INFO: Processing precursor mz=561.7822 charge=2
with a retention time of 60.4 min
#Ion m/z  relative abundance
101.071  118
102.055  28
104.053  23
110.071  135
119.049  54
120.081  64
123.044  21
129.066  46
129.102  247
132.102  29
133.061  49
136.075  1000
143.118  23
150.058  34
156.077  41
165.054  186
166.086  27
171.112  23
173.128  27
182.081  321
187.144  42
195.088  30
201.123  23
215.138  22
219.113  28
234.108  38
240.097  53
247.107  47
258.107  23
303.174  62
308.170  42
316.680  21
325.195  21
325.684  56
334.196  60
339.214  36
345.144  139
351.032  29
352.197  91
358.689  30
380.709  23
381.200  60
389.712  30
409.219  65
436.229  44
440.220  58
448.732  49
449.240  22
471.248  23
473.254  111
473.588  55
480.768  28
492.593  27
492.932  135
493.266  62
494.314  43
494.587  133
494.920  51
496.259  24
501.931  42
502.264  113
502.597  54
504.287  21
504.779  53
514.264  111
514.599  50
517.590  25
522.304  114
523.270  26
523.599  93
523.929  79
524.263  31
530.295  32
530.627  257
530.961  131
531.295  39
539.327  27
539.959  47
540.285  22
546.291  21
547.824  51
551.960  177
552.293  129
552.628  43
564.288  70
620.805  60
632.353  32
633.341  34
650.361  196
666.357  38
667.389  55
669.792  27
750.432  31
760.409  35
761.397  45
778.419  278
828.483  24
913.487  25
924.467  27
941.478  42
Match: TLHGLQQYY (high)
Modifications: none
Elemental formula: C52H75N13O15
Mass error: -0.6 ppm
Matched intensity: 42%
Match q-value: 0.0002
Observed mass: 1121.550 Da
Order not fixed by the main ion series: T1-L2
Peak labels:
136.075  imm Y
182.081  y1
778.419  b7
650.361  b6
345.144  y2
110.071  imm H
101.071  imm Q
522.304  b5
352.197  b3
409.219  b4
381.200  b7-NH3++
325.684  b6++
761.397  b7-NH3
436.229  int(HGLQ)
187.144  a2
941.478  b8
308.170  int(LHG)
760.409  b7-H2O
632.353  b6-H2O
389.712  b7++
913.487  a8
380.709  b7-H2O++
471.248  b8++
215.138  b2
316.680  b6-H2O++
504.287  b5-H2O

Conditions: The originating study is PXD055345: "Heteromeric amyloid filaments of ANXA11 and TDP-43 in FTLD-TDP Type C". The sample material stems from Homo sapiens. Sample conditions: material: prefrontal cortex, sarkosyl-insoluble filament extract; clinical group: FTLD-TDP type C; extract: sarkosyl-insoluble, chymotrypsin digest; fraction: 4. Digest: chymotrypsin. Instrument: Q Exactive Plus, HCD.